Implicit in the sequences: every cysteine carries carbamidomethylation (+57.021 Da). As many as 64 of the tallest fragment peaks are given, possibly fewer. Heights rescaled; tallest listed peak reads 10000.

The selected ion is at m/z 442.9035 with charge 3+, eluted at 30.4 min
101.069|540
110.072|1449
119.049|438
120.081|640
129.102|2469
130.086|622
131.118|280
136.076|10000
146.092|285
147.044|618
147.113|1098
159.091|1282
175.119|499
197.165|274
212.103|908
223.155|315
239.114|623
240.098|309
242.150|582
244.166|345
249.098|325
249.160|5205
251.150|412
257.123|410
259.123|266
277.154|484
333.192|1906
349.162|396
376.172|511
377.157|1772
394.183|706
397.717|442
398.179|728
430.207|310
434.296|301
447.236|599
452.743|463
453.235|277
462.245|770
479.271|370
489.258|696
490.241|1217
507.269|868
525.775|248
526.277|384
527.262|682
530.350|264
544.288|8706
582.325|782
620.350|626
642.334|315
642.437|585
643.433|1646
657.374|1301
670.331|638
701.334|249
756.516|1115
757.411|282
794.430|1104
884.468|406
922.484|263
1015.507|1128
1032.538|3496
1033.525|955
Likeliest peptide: YIQQHIPNWK
Assignment confidence: almost certain
Calculated mass: 1325.6881 Da
Matched intensity: 68%
Source protein: ribose-phosphate diphosphokinase (SMACR_02469, A0A8S8ZNB0)
Residues: 245-254
Species: Sordaria macrospora
Order taken from the database: none
Interpreted peaks: 147.113 [y1], 333.192 [y2], 447.236 [y3], 544.288 [y4], 657.374 [y5], 794.430 [y6], 397.717 [y6++], 922.484 [y7], 525.775 [y8++], 582.325 [y9++], 277.154 [b2], 670.331 [b5], 129.102 [y1-H2O], 130.086 [y1-NH3], 430.207 [y3-NH3], 526.277 [y4-H2O], 527.262 [y4-NH3], 453.235 [y7-NH3++], 1033.525 [y8-NH3], 249.160 [a2], 642.334 [a5], 212.103 [internal-PN], 223.155 [internal-HI-CO], 242.150 [internal-IQ], 251.150 [internal-HI], 257.123 [internal-QQ], 394.183 [internal-QQH], 462.245 [internal-HIPN], 507.269 [internal-IQQH], 110.072 [immonium H], 136.076 [immonium Y], 159.091 [immonium W]

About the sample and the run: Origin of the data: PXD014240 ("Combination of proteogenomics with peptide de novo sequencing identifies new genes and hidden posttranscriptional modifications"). The sample was sourced from Sordaria macrospora. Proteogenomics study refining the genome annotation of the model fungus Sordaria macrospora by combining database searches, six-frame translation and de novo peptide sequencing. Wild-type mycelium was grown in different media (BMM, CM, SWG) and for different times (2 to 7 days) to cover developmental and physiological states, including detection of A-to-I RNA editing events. Sample details: strain: R19027 (wild type); genotype: wild type; genome: PRJNA391581; material: mycelium; time: 7 days; medium: BMM liquid medium; method: trypsin digestion, pH 8. The proteins had been digested by trypsin.